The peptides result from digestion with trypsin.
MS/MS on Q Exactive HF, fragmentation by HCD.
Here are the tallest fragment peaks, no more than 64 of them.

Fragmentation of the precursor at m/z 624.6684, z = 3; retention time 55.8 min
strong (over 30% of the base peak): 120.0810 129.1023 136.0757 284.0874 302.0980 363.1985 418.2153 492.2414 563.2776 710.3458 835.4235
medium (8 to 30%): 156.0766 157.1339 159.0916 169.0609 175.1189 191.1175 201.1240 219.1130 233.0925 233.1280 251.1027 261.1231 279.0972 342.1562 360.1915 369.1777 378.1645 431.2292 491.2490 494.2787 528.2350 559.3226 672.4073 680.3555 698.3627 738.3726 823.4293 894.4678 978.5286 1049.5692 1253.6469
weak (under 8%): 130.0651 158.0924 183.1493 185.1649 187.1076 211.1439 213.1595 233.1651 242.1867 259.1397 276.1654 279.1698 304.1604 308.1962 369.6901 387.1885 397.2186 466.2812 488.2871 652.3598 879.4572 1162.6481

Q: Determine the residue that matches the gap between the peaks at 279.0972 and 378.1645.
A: A residue mass of 99.0684, that of valine (V), matches the observed gap of 99.0673.

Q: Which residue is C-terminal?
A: Residue: arginine (R).

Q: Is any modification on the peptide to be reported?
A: No modifications to list.

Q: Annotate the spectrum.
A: 175.1189 -> y1 +R, 276.1654 -> y2 +T, 363.1985 -> y3 +S, 492.2414 -> y4 +E, 563.2776 -> y5 +A, 710.3458 -> y6 +F, 823.4293 -> y7 +I, 894.4678 -> y8 +A, 1253.6469 -> y11 +PYV, 279.0972 -> b2 +YD, 378.1645 -> b3 +V, 491.2490 -> b4 +L, 879.4572 -> b7 +KPY, 978.5286 -> b8 +V, 1049.5692 -> b9 +A, 1162.6481 -> b10 +I, 158.0924 -> y1-17, 259.1397 -> y2-17, 431.2292 -> b7-18^2, 251.1027 -> a2, 185.1649 -> int(VL-28), 191.1175 -> int(FA-28), 213.1595 -> int(VL), 219.1130 -> int(FA), 233.1280 -> int(PY-28), 242.1867 -> int(LK), 261.1231 -> int(PY), 360.1915 -> int(PYV), 488.2871 -> int(KPYV), 120.0810 -> imm F, 136.0757 -> imm Y

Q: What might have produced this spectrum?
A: YDVLKPYVAIFAESTR (99%)

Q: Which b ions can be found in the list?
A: b2, b3, b4, b7, b8, b9 and b10.

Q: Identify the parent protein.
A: Cytochrome P450 4B1 (Cyp4b1, Q64462), residues 147 to 162.

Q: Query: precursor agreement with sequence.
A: Error in ppm: +0.3 (calculated m/z 624.6682).